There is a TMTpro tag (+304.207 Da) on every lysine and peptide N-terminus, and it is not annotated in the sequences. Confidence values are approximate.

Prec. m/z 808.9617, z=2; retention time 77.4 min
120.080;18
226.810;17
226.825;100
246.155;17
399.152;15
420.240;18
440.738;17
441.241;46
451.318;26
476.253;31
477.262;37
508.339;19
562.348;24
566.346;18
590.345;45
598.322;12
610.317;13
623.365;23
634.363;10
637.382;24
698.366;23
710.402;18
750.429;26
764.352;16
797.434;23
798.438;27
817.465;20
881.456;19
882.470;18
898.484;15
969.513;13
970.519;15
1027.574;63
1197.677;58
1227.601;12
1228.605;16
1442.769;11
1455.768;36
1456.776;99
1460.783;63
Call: DGIPVLLETEAR
Confidence: 90%
Molecular formula: C65[13C]7H122N16[15N]2O23
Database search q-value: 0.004
Measured neutral mass: 1615.909 Da
Order not shown by the fragments: P4-E10, A11-R12
Ion assignments: 246.155: y2+, 420.240: b1+, 477.262: b2+, 562.348: a3+, 590.345: b3+, 1027.574: y9+, 1197.677: y11+
Probably co-isolated: YETVTAEELLSPM[Oxidation]ADK (3+), giving 451.318: y1+, 566.346: y2+, 637.382: y3+, 698.366: b3+, 797.434: b4+, 898.484: b5+, 969.513: b6+, 1227.601: b8+

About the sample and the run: The digesting enzyme was trypsin. Data were collected on Orbitrap Fusion Lumos.